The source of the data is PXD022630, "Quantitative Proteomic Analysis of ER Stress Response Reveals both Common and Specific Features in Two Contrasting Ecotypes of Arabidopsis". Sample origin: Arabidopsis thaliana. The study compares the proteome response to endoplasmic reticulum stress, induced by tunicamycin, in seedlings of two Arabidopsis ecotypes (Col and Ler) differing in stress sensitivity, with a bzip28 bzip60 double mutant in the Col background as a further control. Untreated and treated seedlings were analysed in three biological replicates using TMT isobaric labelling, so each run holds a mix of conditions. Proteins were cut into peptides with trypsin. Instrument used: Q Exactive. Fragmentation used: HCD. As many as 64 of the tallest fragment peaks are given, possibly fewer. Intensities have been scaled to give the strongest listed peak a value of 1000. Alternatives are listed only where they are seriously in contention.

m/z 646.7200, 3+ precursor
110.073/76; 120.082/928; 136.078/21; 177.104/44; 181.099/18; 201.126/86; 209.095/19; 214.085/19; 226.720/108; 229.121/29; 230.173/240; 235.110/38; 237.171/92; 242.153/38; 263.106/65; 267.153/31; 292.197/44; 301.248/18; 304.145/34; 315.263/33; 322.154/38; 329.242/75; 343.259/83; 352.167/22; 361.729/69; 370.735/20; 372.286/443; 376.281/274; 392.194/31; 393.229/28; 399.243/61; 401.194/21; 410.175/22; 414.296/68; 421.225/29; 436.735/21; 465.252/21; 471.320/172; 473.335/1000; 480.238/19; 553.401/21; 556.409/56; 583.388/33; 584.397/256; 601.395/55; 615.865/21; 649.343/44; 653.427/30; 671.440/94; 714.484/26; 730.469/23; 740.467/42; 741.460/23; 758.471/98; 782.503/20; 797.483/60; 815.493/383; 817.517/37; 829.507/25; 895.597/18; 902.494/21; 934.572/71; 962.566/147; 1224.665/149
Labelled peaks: 120.08 = imm. F | 201.13 = int. IS | 229.12 = int. DL | 230.17 = intact tag | 235.11 = int. FD-CO | 237.17 = y2++ | 242.15 = int. LQ | 263.11 = int. FD | 315.26 = a1 | 343.26 = b1 | 352.17 = int. GFF | 376.28 = y1 | 410.18 = int. FFD | 414.30 = b2 | 471.32 = b3 | 473.34 = y2 | 583.39 = y3-H2O | 601.40 = y3 | 653.43 = b5-H2O | 671.44 = b5 | 714.48 = y4 | 730.47 = a6 | 740.47 = b6-H2O | 741.46 = b6-H2O 13C | 758.47 = b6 | 797.48 = b7-H2O | 815.49 = b7 | 829.51 = y5 | 934.57 = a8 | 962.57 = b8 | 1224.67 = b10
Match: (tmt)-LAGISSGFFDLQPK(tmt) (confidence 0.99)
PTMs: a TMT 6/10/11-plex tag on the N-terminus and a TMT 6/10/11-plex tag on K14 | Elemental formula: C85[13C]8H146N18[15N]2O24 | Theoretical neutral mass: 1937.1028 Da | Mass error: +18.2 ppm | Bond coverage: 12 of 13 | Protein's organism: Arabidopsis thaliana